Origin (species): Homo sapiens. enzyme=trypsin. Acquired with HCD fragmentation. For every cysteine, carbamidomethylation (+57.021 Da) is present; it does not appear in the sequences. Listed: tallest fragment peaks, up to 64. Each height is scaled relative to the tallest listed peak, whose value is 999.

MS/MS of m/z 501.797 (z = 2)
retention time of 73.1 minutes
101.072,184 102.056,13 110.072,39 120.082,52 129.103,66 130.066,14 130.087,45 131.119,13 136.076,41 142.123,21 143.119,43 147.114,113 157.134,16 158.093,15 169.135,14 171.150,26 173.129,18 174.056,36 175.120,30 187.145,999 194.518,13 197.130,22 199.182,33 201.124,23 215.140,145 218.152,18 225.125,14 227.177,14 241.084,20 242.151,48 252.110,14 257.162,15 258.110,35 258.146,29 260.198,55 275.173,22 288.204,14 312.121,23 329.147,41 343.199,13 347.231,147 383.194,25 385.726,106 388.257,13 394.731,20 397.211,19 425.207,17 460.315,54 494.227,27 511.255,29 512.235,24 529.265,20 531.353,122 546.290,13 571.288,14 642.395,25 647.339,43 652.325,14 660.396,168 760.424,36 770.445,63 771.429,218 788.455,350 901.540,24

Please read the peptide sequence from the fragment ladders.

A precursor at m/z 501.797 with charge 2+ means a neutral mass of 1001.579 Da.

With water plus a proton (19.018) as the starting point, the y ladder from the C-terminus reads:
y1 147.114: +128.096 = K
y2 260.198: +113.084 = L/I
y3 347.231: +87.033 = S
y4 460.315: +113.084 = L/I
y5 531.353: +71.038 = A
y6 660.396: +129.043 = E
y7 788.455: +128.059 = Q
y8 901.540: +113.085 = L/I
Difference between MH+ and the last y ion: 101.05 = T

The b ladder begins at 1.007 (a proton) and is read from the N-terminus:
b2 215.140: +214.133 = a gap that fits L/I + T (order open)
b3 343.199: +128.059 = Q

Assigned peptide TLQEALSLK, theoretical mass 1001.576 Da. The masses do not tell L from I, so that choice is not read from the ladders.

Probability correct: 0.99
Marked peaks: a2 187.145; y7 788.455; y7-NH3 771.429; imm. Q 101.072; y6 660.396; y3 347.231; b2 215.140; y5 531.353; y1 147.114; y7-H2O^2+ 385.726; y1-H2O 129.103; y7-H2O 770.445; y2 260.198; y4 460.315; int LQ 242.151; y1-NH3 130.087; int QEA 329.147; int QE 258.110; y8 901.540; int LS 201.124; b2-H2O 197.130; y7^2+ 394.731; int LS-CO 173.129; b3 343.199; imm. E 102.056